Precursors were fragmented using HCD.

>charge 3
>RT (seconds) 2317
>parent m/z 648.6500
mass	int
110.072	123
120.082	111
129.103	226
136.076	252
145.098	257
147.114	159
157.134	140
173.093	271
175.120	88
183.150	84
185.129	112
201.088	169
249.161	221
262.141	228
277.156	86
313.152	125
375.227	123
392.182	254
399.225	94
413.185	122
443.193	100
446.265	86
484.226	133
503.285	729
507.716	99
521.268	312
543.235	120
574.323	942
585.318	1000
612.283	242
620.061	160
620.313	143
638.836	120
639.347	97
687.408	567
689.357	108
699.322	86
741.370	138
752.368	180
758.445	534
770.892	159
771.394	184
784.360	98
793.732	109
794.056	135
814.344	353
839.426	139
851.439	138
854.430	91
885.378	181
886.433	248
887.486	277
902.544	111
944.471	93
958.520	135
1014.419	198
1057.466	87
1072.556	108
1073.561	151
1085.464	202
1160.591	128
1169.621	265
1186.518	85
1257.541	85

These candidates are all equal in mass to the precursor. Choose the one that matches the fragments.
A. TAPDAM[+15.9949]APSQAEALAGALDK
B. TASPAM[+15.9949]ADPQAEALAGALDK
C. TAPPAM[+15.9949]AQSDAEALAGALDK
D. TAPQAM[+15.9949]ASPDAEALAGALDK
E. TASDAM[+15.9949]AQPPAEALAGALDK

C, namely TAPPAM[+15.9949]AQSDAEALAGALDK. Matched b and y ions: 15 for A, 15 for B, 18 for C, 16 for D and 15 for E.

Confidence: 0.99
Peak identities: y1 (147.114), y2 (262.141), y3 (375.227), y4 (446.265), y5 (503.285), y6 (574.323), y7 (687.408), y8 (758.445), y9 (887.486), y10 (958.520), y11 (1073.561), y12 (1160.591), y18++ (886.433), b2 (173.093), b8 (784.360), b11 (1057.466), b12 (1186.518), b13 (1257.541), y1-H2O (129.103), y18-CH4SO++ (854.430), a2 (145.098), int AL-CO (157.134), int AL (185.129), int AE (201.088), int PPAM[+15.9949] (413.185), int PPAM[+15.9949]A (484.226), int PPAM[+15.9949]AQ (612.283)